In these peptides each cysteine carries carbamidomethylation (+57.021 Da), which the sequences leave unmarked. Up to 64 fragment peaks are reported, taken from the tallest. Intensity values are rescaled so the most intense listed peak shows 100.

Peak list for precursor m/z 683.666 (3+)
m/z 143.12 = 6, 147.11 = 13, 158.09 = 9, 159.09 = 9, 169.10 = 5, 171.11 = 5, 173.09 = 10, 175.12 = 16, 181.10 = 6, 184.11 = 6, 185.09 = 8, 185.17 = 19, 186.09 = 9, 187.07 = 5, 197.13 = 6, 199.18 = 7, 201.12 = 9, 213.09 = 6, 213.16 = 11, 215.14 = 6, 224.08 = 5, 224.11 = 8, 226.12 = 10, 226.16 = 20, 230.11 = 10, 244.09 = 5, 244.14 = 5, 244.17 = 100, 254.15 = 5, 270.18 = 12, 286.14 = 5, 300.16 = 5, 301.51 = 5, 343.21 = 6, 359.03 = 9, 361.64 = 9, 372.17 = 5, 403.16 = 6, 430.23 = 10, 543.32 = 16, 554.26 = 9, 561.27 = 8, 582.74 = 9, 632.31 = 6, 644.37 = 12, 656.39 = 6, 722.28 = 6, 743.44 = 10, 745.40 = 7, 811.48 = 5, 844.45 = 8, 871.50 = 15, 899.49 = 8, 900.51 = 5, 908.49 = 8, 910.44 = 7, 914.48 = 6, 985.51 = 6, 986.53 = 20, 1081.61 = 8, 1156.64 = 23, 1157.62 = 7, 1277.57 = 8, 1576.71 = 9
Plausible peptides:
#1 GATPQEDHDLAEELLADPK: 90%
Modifications: none
Molecular formula: C87H137N23O34
Matched intensity: 32%
Bond coverage: 8 of 18
Measured neutral mass: 2047.976 Da
Order not fixed by the main ion series: G1-T3, P4-L10, A16-D17
Labelled peaks:
147.11	y1
244.17	y2
430.23	y4
543.32	y5
656.39	y6
914.48	y8
985.51	y9
910.44	y16^2
230.11	b3
226.16	y2-H2O
300.16	int(DLA)
372.17	int(EEL)
722.28	int(PQEDHD)

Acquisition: Species: Streptomyces peucetius subsp. caesius. Protein digestion was performed with trypsin. Tandem mass spectra were obtained on Q Exactive HF by means of HCD fragmentation.